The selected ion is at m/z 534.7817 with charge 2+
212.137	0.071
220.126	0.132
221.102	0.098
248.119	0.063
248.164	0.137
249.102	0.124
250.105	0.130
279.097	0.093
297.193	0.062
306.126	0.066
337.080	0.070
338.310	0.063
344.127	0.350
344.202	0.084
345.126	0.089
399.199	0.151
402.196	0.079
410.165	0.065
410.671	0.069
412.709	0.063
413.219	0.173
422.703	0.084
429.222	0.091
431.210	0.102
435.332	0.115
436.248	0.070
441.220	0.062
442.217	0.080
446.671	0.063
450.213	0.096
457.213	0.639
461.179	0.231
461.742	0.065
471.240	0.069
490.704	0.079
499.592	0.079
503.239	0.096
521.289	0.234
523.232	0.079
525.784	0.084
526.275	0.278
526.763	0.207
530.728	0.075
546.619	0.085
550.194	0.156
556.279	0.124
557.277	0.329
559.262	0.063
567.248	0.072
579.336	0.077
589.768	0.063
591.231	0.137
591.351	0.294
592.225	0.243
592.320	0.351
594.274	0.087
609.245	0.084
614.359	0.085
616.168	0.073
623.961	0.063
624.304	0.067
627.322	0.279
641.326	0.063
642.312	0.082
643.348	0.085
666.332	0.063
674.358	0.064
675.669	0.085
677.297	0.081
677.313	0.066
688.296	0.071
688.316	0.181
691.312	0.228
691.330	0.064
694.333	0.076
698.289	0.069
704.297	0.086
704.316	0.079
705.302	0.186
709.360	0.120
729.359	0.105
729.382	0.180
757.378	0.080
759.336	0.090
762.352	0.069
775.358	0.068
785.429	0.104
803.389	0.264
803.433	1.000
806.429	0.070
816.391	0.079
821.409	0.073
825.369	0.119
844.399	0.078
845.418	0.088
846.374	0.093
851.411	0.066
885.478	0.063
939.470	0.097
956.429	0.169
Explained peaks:
y2+	248.164
y5+	591.351
y7+	803.433
b5+	609.245
b7+	821.409
y7-H2O+	785.429
y8-H2O++	461.742
b2-H2O+	248.119
b2-NH3+	249.102
b4-NH3+	461.179
b5-H2O+	591.231
b5-NH3+	592.225
b6-H2O+	704.316
b6-NH3+	705.302
b7-H2O+	803.389
b7-H2O++	402.196
p-H2O++	525.784
p-NH3++	526.275
internal PDM	344.127
internal MLV	344.202
internal PDML	457.213
internal PDMLV	556.279
Best hit: QHPDMLVTK
Posterior probability: 95%
Chemical formula: C46H77N13O14S | Calculated mass: 1067.5434 Da | Precursor error: +5.1 ppm | Matched intensity: 37% | Bond coverage: 4 of 8 | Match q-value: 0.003 | Protein: Band 4.1-like protein 1 (EPB41L1, Q9H4G0) | Residues: 852-860 | Taxon: Homo sapiens | Order taken from the database: Q1-H2, P3-D4, L6-V7, T8-K9

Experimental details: Organism(s): Homo sapiens. Sample details: material: cerebral cortex; clinical group: Alzheimer disease; extract: sarkosyl-insoluble fraction. Digestion was done with trypsin. The data come from timsTOF Pro.